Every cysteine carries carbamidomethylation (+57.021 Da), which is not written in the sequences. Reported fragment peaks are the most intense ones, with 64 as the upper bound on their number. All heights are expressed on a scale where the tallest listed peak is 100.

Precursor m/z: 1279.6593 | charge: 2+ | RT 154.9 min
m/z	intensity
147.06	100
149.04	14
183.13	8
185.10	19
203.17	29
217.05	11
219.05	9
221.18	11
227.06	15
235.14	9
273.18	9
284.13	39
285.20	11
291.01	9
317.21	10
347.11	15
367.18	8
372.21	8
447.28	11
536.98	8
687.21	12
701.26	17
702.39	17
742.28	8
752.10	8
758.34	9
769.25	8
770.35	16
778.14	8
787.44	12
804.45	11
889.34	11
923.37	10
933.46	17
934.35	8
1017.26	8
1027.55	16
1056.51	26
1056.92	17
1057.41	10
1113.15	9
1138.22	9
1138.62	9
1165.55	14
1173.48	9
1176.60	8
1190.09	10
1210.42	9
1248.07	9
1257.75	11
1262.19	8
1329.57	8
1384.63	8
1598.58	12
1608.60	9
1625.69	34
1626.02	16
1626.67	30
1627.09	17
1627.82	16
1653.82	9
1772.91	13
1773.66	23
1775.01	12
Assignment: ALVYPEIFPAEYLYSTPEQLSK (confidence 90%)
Modified residues: none
Formula: C122H180N24O36
Error: +1.9 ppm
Matched intensity: 40%
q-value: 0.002
Protein match: tRNA-queuosine alpha-mannosyltransferase (Gtdc1, Q8BW56)
Position in protein: 379-400
Organism: Mus musculus
Annotation:
| m/z | ion |
|---|---|
| 147.06 | y1 |
| 185.10 | b2 |
| 217.05 | y2-NH3 |
| 284.13 | b3 |
| 347.11 | y3 |
| 447.28 | b4 |
| 701.26 | y6 |
| 758.34 | a7 |
| 804.45 | y14-H2O++ |
| 889.34 | y8 |
| 933.46 | b8 |
| 934.35 | b8 M+1 |
| 1056.51 | y18++ |
| 1138.22 | y19++ |
| 1165.55 | y10 |
| 1625.69 | y14 |
| 1772.91 | y15 |

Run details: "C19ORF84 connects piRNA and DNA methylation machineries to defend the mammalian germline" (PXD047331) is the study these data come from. Derived from Mus musculus. Proteins were proteolysed with trypsin. Acquisition: HCD on Orbitrap Fusion Lumos. Fragment tolerance: 0.5 m/z.